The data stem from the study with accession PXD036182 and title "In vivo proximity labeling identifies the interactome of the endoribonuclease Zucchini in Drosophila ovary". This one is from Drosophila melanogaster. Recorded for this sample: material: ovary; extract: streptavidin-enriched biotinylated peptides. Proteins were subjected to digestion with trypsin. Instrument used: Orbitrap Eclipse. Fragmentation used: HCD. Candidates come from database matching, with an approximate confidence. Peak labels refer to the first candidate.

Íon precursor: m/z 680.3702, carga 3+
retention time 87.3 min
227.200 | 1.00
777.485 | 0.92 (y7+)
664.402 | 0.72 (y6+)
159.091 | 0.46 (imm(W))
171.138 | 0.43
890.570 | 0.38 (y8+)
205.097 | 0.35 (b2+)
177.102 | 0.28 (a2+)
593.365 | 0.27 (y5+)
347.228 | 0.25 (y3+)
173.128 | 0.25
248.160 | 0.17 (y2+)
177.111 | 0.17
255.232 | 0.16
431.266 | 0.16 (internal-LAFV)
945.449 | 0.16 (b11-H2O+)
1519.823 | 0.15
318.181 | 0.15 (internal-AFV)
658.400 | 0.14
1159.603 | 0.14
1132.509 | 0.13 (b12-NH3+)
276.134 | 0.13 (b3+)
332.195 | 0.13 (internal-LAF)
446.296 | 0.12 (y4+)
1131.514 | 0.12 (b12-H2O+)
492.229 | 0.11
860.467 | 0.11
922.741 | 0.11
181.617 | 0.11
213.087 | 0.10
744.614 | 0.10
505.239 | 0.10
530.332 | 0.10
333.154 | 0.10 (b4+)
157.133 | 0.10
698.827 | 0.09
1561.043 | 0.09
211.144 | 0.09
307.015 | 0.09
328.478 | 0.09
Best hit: GFAGSLAGTSNWLLAFVVTK
Confidence: 0.99
Competing matches: none
Modifications: none; Theoretical neutral mass: 2038.0888 Da; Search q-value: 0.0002; Source protein: HL01062p (nebu, Q9VU17); Protein positions: 458-477; Residues whose order the peaks leave open: G1-F2, S5-W12, T19-K20